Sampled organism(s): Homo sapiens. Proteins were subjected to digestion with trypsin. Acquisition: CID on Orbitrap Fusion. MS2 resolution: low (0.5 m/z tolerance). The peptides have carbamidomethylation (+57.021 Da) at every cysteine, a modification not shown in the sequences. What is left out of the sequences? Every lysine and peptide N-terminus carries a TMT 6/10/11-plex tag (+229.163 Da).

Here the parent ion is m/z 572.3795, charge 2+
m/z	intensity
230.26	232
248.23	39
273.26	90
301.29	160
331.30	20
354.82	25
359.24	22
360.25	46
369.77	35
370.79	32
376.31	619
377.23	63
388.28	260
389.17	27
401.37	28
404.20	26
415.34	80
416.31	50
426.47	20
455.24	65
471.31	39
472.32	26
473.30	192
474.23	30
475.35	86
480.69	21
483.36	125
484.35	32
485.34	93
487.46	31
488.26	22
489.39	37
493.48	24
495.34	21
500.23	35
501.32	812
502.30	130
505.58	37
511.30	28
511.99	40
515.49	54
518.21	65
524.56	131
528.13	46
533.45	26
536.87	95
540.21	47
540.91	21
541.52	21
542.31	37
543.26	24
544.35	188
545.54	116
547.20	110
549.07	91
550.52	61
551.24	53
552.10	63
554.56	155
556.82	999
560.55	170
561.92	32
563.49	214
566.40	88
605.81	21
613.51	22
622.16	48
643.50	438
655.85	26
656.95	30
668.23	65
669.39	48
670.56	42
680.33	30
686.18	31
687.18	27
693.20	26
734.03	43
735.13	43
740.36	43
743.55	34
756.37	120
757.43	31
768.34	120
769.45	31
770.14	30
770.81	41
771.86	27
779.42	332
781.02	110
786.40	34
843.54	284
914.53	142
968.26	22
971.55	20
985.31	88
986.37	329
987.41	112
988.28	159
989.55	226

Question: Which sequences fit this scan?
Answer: ASLAPVK (strong)

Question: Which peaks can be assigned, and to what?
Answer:
| m/z | ion |
|---|---|
| 501.32 | b(3) |
| 376.31 | y(1) |
| 643.50 | y(4) |
| 843.54 | y(6) |
| 388.28 | b(2) |
| 563.49 | p-H2O++ |
| 473.30 | a(3) |
| 544.35 | a(4) |
| 301.29 | b(1) |
| 502.30 | b(3) 13C |
| 483.36 | b(3)-H2O |
| 273.26 | a(1) |
| 475.35 | y(2) |
| 377.23 | y(1) 13C |
| 360.25 | a(2) |
| 484.35 | b(3)-H2O 13C |
| 389.17 | b(2) 13C |
| 359.24 | y(1)-NH3 |